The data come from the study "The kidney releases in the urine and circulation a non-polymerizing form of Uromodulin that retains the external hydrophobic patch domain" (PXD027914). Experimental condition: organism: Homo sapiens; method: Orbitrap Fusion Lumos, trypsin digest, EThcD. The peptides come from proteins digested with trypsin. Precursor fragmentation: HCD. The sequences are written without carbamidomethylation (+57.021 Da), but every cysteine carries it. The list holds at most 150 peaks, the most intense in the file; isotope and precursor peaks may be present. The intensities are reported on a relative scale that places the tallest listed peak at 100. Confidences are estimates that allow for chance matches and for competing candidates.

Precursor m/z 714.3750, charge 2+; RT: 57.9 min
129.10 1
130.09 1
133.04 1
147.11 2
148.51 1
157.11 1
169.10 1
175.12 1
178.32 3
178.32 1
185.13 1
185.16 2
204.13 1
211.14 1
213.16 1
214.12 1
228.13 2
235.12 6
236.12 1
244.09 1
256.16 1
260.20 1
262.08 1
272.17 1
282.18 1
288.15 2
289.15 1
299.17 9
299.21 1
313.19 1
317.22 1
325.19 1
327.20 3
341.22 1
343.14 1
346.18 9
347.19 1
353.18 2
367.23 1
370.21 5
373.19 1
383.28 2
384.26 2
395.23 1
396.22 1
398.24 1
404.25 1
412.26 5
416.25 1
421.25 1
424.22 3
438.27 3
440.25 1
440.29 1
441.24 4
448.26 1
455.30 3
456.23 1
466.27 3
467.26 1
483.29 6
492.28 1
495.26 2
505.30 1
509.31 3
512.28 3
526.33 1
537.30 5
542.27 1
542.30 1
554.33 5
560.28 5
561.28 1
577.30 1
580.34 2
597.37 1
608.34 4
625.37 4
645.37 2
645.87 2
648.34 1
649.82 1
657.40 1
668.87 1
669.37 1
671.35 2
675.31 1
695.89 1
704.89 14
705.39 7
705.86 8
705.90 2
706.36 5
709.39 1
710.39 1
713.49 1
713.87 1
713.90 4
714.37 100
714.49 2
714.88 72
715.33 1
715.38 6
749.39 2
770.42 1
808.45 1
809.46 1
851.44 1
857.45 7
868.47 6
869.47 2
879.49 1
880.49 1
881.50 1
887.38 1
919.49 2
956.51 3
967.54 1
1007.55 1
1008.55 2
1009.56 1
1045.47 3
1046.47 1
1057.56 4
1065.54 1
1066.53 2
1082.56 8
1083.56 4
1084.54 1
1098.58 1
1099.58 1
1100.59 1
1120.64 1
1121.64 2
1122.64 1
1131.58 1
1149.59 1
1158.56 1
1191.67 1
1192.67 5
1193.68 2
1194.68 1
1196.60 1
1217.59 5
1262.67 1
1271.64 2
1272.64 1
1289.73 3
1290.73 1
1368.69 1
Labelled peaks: 175.12: y1 +R, 346.18: y3 +NG, 560.28: y5 +VD, 675.31: y6 +D, 1045.47: y9 +PCL, 1158.56: y10 +I, 1271.64: y11 +I, 383.28: b3 +RII, 868.47: b7, 967.54: b8 +V, 1082.56: b9 +D, 1196.60: b10 +N, 157.11: y1-H2O, 542.27: y5-H2O, 851.44: b7-NH3, 1065.54: b9-NH3, 705.86: precursor-NH3^2, 714.37: precursor^2, 133.04: imm. C(cam), 347.19: y3 13C, 561.28: y5 13C, 706.36: precursor-NH3^2 13C, 714.88: precursor^2 13C, 715.38: precursor^2 13C2, 869.47: b7 13C, 1046.47: y9 13C, 1083.56: b9 13C, 1272.64: y11 13C
Top hit: RIIPCLDVDNGR [0.99]
Calculated mass: 1426.7351 Da; Bond coverage: 9 of 11; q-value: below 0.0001; Measured neutral mass: 1426.735 Da
Another precursor seems to contribute: HPAIQAVGFTGSLK [z=2] - 147.11: y1, 235.12: b2, 260.20: y2, 404.25: y4, 505.30: y5, 709.39: y7, 808.45: y8, 879.49: y9, 1007.55: y10, 1120.64: y11, 1191.67: y12